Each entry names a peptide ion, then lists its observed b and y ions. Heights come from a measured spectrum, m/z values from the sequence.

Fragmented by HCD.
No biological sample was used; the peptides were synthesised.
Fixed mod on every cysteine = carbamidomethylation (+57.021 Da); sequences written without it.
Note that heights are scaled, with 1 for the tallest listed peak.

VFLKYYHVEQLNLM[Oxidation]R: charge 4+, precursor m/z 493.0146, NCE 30
	175.119 , 0.191 (y1+)
	218.123 , 0.108 (y3++)
	247.144 , 0.460 (b2+)
	322.154 , 0.393 (y2+)
	360.228 , 0.064 (b3+)
	435.238 , 0.619 (y3+)
	436.564 , 0.024 (b10+++)
	476.258 , 0.348 (b7++)
	525.792 , 0.182 (b8++)
	549.281 , 0.501 (y4+)
	590.313 , 0.593 (b9++)
	651.386 , 0.023 (b5+)
	654.343 , 1.000 (b10++)
	662.365 , 0.024 (y5+)
	710.885 , 0.102 (b11++)
	767.906 , 0.033 (b12++)
	814.450 , 0.029 (b6+)
	951.509 , 0.184 (b7+)
	1050.577 , 0.058 (b8+)
	1179.620 , 0.059 (b9+)

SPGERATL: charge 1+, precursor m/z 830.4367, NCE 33
	185.092 , 0.159 (b2+)
	371.156 , 0.266 (b4+)
	460.288 , 0.681 (y4+)
	527.257 , 1.000 (b5+)
	598.294 , 0.181 (b6+)
	646.352 , 0.283 (y6+)
	699.342 , 0.414 (b7+)
	743.405 , 0.139 (y7+)

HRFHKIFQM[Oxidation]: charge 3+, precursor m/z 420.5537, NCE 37
	147.587 , 0.078 (b2++)
	166.053 , 0.693 (y1+)
	289.651 , 0.247 (b4++)
	294.167 , 0.325 (b2+)
	353.698 , 1.000 (b5++)
	410.240 , 0.354 (b6++)
	441.236 , 0.141 (b3+)
	483.775 , 0.136 (b7++)
	578.295 , 0.975 (b4+)
	706.390 , 0.279 (b5+)
	819.474 , 0.056 (b6+)

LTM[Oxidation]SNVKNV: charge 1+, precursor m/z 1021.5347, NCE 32
	232.129 , 0.153 (y2+)
	360.224 , 1.000 (y3+)
	362.174 , 0.175 (b3+)
	449.206 , 0.109 (b4+)
	459.293 , 0.209 (y4+)
	563.249 , 0.437 (b5+)
	573.336 , 0.115 (y5+)
	660.367 , 0.132 (y6+)
	662.318 , 0.886 (b6+)
	790.413 , 0.135 (b7+)
	807.403 , 0.181 (y7+)
	904.456 , 0.498 (b8+)
	908.451 , 0.105 (y8+)

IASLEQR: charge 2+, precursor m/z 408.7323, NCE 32
	175.119 , 0.108 (y1+)
	185.128 , 0.178 (b2+)
	272.160 , 0.020 (b3+)
	273.156 , 0.014 (y4++)
	303.178 , 0.035 (y2+)
	432.220 , 0.025 (y3+)
	545.304 , 0.121 (y4+)
	632.336 , 1.000 (y5+)
	703.373 , 0.160 (y6+)

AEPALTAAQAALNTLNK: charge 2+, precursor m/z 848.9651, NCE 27
	147.113 , 0.028 (y1+)
	201.087 , 0.054 (b2+)
	261.156 , 0.113 (y2+)
	298.140 , 0.055 (b3+)
	369.177 , 0.089 (b4+)
	374.240 , 0.050 (y3+)
	475.287 , 0.045 (y4+)
	482.261 , 0.139 (b5+)
	583.309 , 0.078 (b6+)
	589.330 , 0.111 (y5+)
	608.338 , 0.016 (y12++)
	654.346 , 0.081 (b7+)
	702.414 , 0.112 (y6+)
	725.383 , 0.081 (b8+)
	748.925 , 1.000 (y15++)
	773.452 , 0.144 (y7+)
	844.489 , 0.187 (y8+)
	853.441 , 0.045 (b9+)
	924.479 , 0.051 (b10+)
	972.547 , 0.170 (y9+)
	995.516 , 0.039 (b11+)
	1043.584 , 0.322 (y10+)
	1108.600 , 0.033 (b12+)
	1114.621 , 0.269 (y11+)
	1215.669 , 0.454 (y12+)
	1328.753 , 0.106 (y13+)
	1399.790 , 0.036 (y14+)
	1496.843 , 0.065 (y15+)

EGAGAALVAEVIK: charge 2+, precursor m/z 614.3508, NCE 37
	147.113 , 0.353 (y1+)
	187.071 , 0.582 (b2+)
	258.108 , 0.174 (b3+)
	260.197 , 0.547 (y2+)
	315.130 , 0.094 (b4+)
	359.265 , 0.458 (y3+)
	386.167 , 0.082 (b5+)
	386.252 , 0.024 (y7++)
	457.204 , 0.058 (b6+)
	457.289 , 0.016 (y9++)
	488.308 , 0.336 (y4+)
	559.345 , 0.949 (y5+)
	570.288 , 0.044 (b7+)
	658.413 , 1.000 (y6+)
	669.357 , 0.021 (b8+)
	740.394 , 0.023 (b9+)
	771.497 , 0.821 (y7+)
	842.535 , 0.865 (y8+)
	913.572 , 0.182 (y9+)
	970.593 , 0.310 (y10+)
	1041.630 , 0.049 (y11+)
	1098.652 , 0.034 (y12+)

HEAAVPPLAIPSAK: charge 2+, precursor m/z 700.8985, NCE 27
	147.113 , 0.013 (y1+)
	218.150 , 0.016 (y2+)
	267.109 , 0.371 (b2+)
	305.182 , 0.007 (y3+)
	338.146 , 0.097 (b3+)
	351.682 , 0.008 (b7++)
	402.235 , 0.347 (y4+)
	408.224 , 0.015 (b8++)
	409.183 , 0.222 (b4+)
	443.743 , 0.026 (b9++)
	447.276 , 0.023 (y9++)
	500.285 , 0.009 (b10++)
	508.251 , 0.746 (b5+)
	515.319 , 0.035 (y5+)
	586.356 , 0.019 (y6+)
	605.304 , 0.017 (b6+)
	699.440 , 0.002 (y7+)
	796.493 , 0.035 (y8+)
	815.441 , 0.012 (b8+)
	886.478 , 0.054 (b9+)
	893.545 , 1.000 (y9+)
	992.614 , 0.094 (y10+)
	999.562 , 0.120 (b10+)
	1063.651 , 0.083 (y11+)
	1134.688 , 0.261 (y12+)
	1254.684 , 0.007 (b13+)
	1263.731 , 0.061 (y13+)